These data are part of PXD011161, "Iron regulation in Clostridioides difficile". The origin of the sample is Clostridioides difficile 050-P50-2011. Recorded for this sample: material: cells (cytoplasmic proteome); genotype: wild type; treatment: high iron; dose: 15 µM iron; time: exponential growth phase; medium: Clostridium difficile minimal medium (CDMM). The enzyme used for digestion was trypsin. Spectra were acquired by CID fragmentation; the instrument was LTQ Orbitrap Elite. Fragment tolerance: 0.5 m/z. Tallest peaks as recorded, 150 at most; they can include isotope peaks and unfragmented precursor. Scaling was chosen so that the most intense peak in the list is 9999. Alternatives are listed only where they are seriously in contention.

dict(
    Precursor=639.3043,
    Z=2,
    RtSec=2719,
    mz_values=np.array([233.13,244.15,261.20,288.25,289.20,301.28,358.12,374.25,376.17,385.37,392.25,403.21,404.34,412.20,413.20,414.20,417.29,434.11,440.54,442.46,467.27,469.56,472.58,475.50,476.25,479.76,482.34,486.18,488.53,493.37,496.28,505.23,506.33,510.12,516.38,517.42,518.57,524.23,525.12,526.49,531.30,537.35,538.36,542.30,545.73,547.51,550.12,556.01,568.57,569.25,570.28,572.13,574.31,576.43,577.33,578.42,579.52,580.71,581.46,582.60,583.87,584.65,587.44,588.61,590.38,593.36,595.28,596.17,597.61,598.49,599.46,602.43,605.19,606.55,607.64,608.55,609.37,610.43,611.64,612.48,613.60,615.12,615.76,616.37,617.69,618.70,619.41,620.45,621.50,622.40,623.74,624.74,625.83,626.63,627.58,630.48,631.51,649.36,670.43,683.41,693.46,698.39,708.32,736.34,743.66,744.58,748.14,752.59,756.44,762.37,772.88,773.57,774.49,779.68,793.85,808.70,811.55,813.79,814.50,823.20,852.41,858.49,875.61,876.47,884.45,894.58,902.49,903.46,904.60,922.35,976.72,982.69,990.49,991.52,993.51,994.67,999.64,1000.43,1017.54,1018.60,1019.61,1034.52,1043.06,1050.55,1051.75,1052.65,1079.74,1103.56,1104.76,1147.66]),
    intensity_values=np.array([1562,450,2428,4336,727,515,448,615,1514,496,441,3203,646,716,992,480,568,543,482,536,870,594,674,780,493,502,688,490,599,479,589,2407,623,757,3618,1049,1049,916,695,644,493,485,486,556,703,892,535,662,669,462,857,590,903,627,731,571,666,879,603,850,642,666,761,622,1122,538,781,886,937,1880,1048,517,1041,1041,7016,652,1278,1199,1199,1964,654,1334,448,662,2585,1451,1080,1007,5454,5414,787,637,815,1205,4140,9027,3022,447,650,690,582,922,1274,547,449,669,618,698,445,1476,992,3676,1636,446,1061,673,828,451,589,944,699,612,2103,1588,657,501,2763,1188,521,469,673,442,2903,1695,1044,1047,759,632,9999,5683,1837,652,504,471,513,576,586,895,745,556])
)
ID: M(ox)IDEEQLDIR (confidence 99%)
Modifications: oxidation on M1
Chemical formula: C52H88N14O21S
Theoretical neutral mass: 1276.5969 Da
Precursor error: -2.2 ppm
Intensity explained: 35%
Backbone bonds with an ion: 7 of 9
Observed mass: 1276.594 Da
Stretches of unproven order: M1-I2, E5-Q6
Peak assignments: 233.13 -> a2; 261.20 -> b2; 288.25 -> y2; 358.12 -> b3-18; 376.17 -> b3; 403.21 -> y3; 404.34 -> y3 iso1; 505.23 -> b4; 506.33 -> b4 iso1; 516.38 -> y4; 517.42 -> y4 iso1; 630.48 -> p-18^2; 756.44 -> y6-17; 762.37 -> b6; 773.57 -> y6; 774.49 -> y6 iso1; 858.49 -> b7-17; 902.49 -> y7; 903.46 -> y7 iso1; 990.49 -> b8; 991.52 -> b8 iso1; 1017.54 -> y8; 1018.60 -> y8 iso1; 1103.56 -> b9